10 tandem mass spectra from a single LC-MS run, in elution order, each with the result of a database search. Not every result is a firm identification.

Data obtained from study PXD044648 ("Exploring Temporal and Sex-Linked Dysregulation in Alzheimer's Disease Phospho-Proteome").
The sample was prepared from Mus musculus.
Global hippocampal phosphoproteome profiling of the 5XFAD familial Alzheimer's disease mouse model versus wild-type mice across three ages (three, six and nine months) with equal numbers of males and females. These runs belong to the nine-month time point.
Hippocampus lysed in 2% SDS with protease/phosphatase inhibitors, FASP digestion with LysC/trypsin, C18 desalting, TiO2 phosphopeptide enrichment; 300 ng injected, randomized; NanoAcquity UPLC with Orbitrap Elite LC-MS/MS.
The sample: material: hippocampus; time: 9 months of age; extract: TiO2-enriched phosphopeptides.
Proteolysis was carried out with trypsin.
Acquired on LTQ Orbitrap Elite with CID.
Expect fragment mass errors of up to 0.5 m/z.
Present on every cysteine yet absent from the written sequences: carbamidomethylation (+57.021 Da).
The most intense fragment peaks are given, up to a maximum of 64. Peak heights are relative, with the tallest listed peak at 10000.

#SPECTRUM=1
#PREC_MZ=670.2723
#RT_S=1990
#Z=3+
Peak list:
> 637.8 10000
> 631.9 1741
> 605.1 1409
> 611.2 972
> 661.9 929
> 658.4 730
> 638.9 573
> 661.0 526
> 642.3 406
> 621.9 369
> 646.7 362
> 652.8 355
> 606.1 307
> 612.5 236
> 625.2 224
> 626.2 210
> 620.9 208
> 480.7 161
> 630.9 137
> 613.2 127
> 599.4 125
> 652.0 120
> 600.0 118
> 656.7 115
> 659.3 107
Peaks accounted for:
y10²⁺ 642.3
a6 611.2
precursor-H3PO4³⁺ 637.8
Peptide call: GGS(+79.97)GYHSRS(+79.97)PTRQESSR
ID confidence: speculative
Alternative assignments: GGSGYHS(+79.97)RS(+79.97)PTRQESSR [speculative]; GGSGY(+79.97)HSRS(+79.97)PTRQESSR [speculative]; GGS(+79.97)GYHS(+79.97)RSPTRQESSR [speculative]
Localization is not certain.
Observed mass: 2007.795 Da

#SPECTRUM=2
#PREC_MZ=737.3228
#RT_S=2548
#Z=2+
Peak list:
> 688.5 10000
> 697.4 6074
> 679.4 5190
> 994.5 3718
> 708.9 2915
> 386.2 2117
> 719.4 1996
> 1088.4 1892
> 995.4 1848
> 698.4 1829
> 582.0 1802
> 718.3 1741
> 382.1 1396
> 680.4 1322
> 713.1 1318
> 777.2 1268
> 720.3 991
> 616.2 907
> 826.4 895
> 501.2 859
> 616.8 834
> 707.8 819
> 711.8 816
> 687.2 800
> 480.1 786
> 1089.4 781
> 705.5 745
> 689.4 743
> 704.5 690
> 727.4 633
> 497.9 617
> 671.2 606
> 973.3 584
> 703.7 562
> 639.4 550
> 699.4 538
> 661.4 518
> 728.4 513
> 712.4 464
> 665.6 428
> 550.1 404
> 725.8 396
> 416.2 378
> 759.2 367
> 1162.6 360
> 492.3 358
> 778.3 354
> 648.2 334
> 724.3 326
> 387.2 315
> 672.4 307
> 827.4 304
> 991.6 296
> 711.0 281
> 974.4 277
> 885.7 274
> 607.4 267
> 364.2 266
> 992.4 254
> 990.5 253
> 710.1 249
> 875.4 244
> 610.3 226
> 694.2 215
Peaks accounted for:
y3 386.2
y4 501.2
y6 697.4
y7 826.4
y9 994.5
y11 1162.6
y11²⁺ 582.0
b5 480.1
b7 648.2
b8 777.2
b10 973.3
b11 1088.4
b5-H3PO4 382.1
b7-H3PO4 550.1
b8-H2O 759.2
b10-H3PO4 875.4
b11-H3PO4 990.5
b8-H3PO4 or y6-H2O 679.4
precursor-H3PO4²⁺ 688.5
y3 M+1 387.2
y6 M+1 698.4
b8 M+1 778.3
y7 M+1 827.4
b10 M+1 974.4
y9 M+1 995.4
b11 M+1 1089.4
Peptide call: SGS(+79.97)PAPAEPVDPNR
ID confidence: good
Modified residues: phosphorylation on S3 | Explained intensity: 63% | Bond coverage: 6 of 13 | Observed mass: 1472.631 Da

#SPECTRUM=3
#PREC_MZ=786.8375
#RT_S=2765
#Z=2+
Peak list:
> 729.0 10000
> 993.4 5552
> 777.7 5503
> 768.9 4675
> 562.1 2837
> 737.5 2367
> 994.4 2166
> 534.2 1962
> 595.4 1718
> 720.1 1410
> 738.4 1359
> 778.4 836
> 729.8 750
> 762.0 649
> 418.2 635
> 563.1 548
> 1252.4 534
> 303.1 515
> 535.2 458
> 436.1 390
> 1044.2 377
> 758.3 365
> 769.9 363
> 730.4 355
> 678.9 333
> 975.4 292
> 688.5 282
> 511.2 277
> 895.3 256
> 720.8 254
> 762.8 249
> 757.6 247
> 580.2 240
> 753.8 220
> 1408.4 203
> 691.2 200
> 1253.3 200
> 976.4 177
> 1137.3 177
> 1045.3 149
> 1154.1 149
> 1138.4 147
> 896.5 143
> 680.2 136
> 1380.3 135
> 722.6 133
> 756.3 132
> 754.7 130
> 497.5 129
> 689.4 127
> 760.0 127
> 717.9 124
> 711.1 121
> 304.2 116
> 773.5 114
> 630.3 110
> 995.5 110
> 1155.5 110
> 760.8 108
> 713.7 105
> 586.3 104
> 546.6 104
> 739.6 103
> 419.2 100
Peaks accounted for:
y2 303.1
y3 418.2
y8 993.4
y10²⁺ 595.4
y11²⁺ 678.9
b5 580.2
y8-H2O 975.4
b5-H2O 562.1
b11-H2O 1252.4
b12-H2O 1408.4
precursor-H3PO4²⁺ 737.5
precursor-H2O²⁺ 777.7
y3 M+1 419.2
b11-H2O M+1 1253.3
Peptide call: ESS(+79.97)PVPS(+79.97)PTLDRK
ID confidence: good
Modified residues: phosphorylation on S3 and phosphorylation on S7 | Explained intensity: 40% | Bond coverage: 5 of 12 | Observed mass: 1571.660 Da

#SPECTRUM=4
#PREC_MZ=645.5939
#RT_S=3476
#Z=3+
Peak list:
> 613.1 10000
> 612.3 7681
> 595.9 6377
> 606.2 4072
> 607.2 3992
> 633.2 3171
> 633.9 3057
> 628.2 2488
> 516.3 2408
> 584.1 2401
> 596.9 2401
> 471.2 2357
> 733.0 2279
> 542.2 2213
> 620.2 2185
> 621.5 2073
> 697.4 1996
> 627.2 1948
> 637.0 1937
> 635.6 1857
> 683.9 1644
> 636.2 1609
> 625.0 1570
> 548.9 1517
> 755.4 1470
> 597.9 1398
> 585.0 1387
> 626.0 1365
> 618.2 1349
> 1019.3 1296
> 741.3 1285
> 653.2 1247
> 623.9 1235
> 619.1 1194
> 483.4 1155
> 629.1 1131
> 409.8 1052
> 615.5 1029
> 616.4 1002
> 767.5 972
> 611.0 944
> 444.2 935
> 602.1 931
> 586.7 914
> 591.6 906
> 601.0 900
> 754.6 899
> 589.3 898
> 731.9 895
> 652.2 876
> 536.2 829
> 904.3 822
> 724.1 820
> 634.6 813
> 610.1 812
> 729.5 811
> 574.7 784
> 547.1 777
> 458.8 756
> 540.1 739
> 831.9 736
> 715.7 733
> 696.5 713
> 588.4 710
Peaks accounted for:
y3 471.2
y4 542.2
y6 741.3
y7 904.3
y8 1019.3
y12²⁺ 715.7
b5 602.1
b8²⁺ 458.8
b9²⁺ 516.3
b11²⁺ 633.2
b12²⁺ 697.4
b13²⁺ 733.0
y4-H3PO4 444.2
y5-NH3 653.2
b8-H3PO4²⁺ 409.8
b10-H3PO4²⁺ 548.9
b13-H3PO4²⁺ 683.9
b15-H3PO4²⁺ 831.9
b6-H3PO4 or y11-H3PO4²⁺ 618.2
precursor-H3PO4³⁺ 613.1
Peptide call: S(+79.97)HSLPNSLDYAQAS(+79.97)ER
ID confidence: tentative
Alternative assignments: SHSLPNS(+79.97)LDYAQAS(+79.97)ER [speculative]; SHS(+79.97)LPNSLDYAQAS(+79.97)ER [speculative]
Localization is not certain.
Observed mass: 1933.760 Da

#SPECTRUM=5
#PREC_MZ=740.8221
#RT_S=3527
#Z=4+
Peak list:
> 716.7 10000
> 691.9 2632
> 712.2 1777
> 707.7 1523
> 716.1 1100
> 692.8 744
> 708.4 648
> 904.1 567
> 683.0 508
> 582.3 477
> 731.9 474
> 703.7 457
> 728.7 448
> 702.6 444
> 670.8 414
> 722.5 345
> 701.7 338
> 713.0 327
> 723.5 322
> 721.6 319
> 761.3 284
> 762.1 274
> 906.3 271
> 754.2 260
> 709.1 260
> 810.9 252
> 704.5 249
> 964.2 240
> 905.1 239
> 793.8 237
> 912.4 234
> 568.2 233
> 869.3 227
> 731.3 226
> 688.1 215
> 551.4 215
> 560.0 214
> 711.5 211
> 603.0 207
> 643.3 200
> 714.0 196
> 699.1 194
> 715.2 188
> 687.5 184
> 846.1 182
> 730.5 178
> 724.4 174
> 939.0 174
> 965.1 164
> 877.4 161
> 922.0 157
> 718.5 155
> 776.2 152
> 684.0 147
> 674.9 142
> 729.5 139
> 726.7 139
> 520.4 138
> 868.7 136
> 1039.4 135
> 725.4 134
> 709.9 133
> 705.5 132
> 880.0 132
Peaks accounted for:
y6 582.3
y15²⁺ 810.9
y19³⁺ 707.7
b6 754.2
precursor-H3PO4⁴⁺ 716.7
Peptide call: KES(+79.97)LSESRDLDGS(+79.97)YDQLTGHPPGPSK
ID confidence: speculative
Alternative assignments: KESLS(+79.97)ESRDLDGS(+79.97)YDQLTGHPPGPSK [speculative]; KESLSES(+79.97)RDLDGS(+79.97)YDQLTGHPPGPSK [speculative]; KES(+79.97)LSESRDLDGSY(+79.97)DQLTGHPPGPSK [speculative]
Localization is not certain.
Observed mass: 2959.259 Da

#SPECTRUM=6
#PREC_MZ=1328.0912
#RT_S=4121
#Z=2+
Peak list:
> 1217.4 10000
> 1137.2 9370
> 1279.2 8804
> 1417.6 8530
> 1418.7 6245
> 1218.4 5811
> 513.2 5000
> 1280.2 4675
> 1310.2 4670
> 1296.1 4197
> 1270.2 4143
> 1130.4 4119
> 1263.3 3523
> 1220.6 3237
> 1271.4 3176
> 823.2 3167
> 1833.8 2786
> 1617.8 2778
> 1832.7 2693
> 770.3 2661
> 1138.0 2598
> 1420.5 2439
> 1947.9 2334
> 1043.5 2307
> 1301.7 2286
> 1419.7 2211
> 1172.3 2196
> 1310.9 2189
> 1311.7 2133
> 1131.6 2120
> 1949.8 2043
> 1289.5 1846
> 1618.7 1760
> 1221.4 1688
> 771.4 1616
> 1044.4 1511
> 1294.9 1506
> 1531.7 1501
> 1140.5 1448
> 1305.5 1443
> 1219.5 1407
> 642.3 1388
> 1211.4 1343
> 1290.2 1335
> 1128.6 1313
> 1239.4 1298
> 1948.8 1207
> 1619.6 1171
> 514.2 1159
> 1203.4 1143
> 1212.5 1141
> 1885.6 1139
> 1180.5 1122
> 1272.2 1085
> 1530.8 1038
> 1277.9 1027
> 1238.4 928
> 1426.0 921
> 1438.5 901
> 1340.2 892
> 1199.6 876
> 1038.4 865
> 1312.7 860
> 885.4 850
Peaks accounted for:
y4 513.2
y5 642.3
y6 770.3
y7 885.4
y9 1043.5
y10 1130.4
y11 1217.4
y13 1417.6
y14 1530.8
y15 1617.8
y17 1832.7
y18 1947.9
y21²⁺ 1137.2
y22²⁺ 1220.6
y23²⁺ 1277.9
b7 823.2
b9 1038.4
b11 1238.4
b13 1438.5
b18 1885.6
y11-H2O 1199.6
y22-H2O²⁺ 1211.4
b11-H3PO4 1140.5
b13-H2O 1420.5
precursor-H3PO4²⁺ 1279.2
y4 M+1 514.2
y6 M+1 771.4
y9 M+1 1044.4
y10 M+1 1131.6
y11 M+1 1218.4
y13 M+1 1418.7
y15 M+1 1618.7
y17 M+1 1833.8
y18 M+1 1948.8
Peptide call: TNS(+79.97)PDLDSQSLSLSSGTDQEPLQR
ID confidence: fair
Alternative assignments: T(+79.97)NSPDLDSQSLSLSSGTDQEPLQR [speculative]
Localization is not certain.
Observed mass: 2654.168 Da

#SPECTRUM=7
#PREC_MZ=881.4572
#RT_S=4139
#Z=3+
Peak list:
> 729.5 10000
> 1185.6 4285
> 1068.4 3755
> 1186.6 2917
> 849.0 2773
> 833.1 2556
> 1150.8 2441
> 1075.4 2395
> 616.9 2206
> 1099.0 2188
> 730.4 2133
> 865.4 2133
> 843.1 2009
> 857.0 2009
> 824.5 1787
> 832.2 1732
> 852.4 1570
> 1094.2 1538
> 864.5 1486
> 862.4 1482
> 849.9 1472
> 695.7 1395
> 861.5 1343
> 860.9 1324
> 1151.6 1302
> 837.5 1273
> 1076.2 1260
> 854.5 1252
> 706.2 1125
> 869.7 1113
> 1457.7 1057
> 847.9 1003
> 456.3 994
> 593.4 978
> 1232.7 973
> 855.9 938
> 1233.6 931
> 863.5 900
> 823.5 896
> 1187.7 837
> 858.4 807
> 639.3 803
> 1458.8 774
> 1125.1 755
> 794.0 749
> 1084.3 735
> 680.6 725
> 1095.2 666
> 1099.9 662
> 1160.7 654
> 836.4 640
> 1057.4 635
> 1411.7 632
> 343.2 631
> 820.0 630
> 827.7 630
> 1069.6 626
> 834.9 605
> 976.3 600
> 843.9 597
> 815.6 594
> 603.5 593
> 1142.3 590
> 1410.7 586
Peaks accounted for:
y3 343.2
y4 456.3
y11 1232.7
y11²⁺ 616.9
y13 1457.7
y13²⁺ 729.5
y15²⁺ 843.1
y20²⁺ 1075.4
b8 861.5
b10 1057.4
b11 1185.6
b11²⁺ 593.4
b13 1410.7
b13²⁺ 706.2
b20²⁺ 1094.2
b21²⁺ 1150.8
y8-NH3 864.5
precursor-H3PO4³⁺ 849.0
b11 M+1 1186.6
y11 M+1 1233.6
b13 M+1 1411.7
y13 M+1 1458.8
Peptide call: LLEHAEPAPVQPQPSS(+79.97)PQTVLPVK
ID confidence: fair
Alternative assignments: LLEHAEPAPVQPQPS(+79.97)SPQTVLPVK [speculative]
Localization is not certain.
Observed mass: 2641.350 Da

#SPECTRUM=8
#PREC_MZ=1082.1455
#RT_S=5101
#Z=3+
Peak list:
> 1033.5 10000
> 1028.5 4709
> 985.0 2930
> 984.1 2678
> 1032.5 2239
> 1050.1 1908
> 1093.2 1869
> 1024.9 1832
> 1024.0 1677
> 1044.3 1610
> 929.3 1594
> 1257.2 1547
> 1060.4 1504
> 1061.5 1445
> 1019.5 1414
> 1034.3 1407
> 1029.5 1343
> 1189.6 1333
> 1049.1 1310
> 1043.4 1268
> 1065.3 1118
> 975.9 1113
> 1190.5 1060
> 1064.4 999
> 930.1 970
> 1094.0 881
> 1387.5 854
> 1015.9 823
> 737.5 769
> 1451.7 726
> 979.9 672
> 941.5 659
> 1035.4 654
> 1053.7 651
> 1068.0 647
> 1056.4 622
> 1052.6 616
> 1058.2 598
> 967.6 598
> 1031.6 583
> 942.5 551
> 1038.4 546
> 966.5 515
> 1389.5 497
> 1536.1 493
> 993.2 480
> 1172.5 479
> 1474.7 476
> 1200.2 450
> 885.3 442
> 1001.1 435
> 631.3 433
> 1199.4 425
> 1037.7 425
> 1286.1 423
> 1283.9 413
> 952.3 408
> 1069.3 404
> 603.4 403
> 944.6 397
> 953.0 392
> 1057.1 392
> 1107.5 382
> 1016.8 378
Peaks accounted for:
y9 941.5
y17²⁺ 929.3
y19²⁺ 1028.5
y20²⁺ 1093.2
b11 1060.4
b12 1189.6
b14 1387.5
y11-H3PO4 1107.5
y14-H3PO4 1474.7
y20-H3PO4²⁺ 1044.3
b11-NH3 1043.4
b12-NH3 1172.5
a11 1032.5
b12 M+1 1190.5
Peptide call: DTSSNDINGGVEPTPSTVST(+79.97)PS(+79.97)PSADLLGLR
ID confidence: tentative
Alternative assignments: DTSSNDINGGVEPTPSTVS(+79.97)TPS(+79.97)PSADLLGLR [speculative]
Localization is not certain.
Observed mass: 3243.415 Da

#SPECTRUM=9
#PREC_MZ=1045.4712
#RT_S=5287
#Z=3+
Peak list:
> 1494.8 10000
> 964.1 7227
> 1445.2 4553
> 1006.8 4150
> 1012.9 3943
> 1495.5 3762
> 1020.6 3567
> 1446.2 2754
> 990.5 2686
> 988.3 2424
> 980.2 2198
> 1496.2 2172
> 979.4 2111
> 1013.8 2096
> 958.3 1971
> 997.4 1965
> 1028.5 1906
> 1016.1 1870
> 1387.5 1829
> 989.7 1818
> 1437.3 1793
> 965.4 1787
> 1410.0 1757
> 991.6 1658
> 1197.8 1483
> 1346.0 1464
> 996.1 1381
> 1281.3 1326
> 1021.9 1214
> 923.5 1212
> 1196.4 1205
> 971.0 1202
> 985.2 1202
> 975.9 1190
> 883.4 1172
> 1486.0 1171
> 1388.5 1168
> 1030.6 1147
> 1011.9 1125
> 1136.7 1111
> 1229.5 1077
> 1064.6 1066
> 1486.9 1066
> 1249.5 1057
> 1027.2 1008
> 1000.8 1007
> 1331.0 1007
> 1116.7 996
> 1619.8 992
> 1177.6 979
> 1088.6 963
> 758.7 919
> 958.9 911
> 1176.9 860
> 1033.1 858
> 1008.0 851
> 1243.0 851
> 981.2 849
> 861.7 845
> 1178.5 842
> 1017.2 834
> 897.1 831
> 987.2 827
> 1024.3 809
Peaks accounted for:
y14 1387.5
y15²⁺ 758.7
y19²⁺ 979.4
y23²⁺ 1197.8
b9 1064.6
b10 1177.6
b14 1619.8
b17²⁺ 987.2
b20²⁺ 1116.7
b25²⁺ 1346.0
b27²⁺ 1445.2
b28²⁺ 1494.8
y24²⁺ or b24²⁺ 1281.3
precursor-H3PO4³⁺ 1012.9
b10 M+1 1178.5
y14 M+1 1388.5
Peptide call: IEPFSS(+79.97)PPELPDVMKPQDSGGSANEQAVQ
ID confidence: fair
Alternative assignments: IEPFS(+79.97)SPPELPDVMKPQDSGGSANEQAVQ [speculative]
Localization is not certain.
Observed mass: 3133.392 Da

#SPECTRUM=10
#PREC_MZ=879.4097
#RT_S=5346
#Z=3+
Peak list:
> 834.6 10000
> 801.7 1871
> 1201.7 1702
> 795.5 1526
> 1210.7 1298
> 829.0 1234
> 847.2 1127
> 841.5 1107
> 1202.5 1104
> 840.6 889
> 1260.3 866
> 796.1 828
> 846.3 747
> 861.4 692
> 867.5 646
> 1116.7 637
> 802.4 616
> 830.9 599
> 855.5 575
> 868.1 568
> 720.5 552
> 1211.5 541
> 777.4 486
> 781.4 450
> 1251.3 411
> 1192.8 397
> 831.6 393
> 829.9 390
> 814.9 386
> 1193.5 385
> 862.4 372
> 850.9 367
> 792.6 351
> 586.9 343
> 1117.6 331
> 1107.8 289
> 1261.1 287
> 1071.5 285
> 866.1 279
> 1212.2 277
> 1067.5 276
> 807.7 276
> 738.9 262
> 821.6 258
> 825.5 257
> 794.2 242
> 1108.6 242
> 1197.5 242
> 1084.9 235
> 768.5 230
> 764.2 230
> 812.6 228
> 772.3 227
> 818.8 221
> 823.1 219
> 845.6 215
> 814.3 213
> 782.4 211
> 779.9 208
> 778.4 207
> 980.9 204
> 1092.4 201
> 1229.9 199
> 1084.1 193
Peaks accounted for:
y11 1197.5
b9 1071.5
b23²⁺ 1260.3
b22-H2O²⁺ or y22-H2O²⁺ 1201.7
y22²⁺ or b22²⁺ 1210.7
precursor-H3PO4³⁺ 847.2
Peptide call: DTQYHPTDITGPLNLS(+79.97)DPSVSTVV
ID confidence: tentative
Alternative assignments: DTQYHPTDITGPLNLSDPS(+79.97)VSTVV [speculative]; DTQYHPTDITGPLNLSDPSVS(+79.97)TVV [speculative]
Localization is not certain.
Observed mass: 2635.207 Da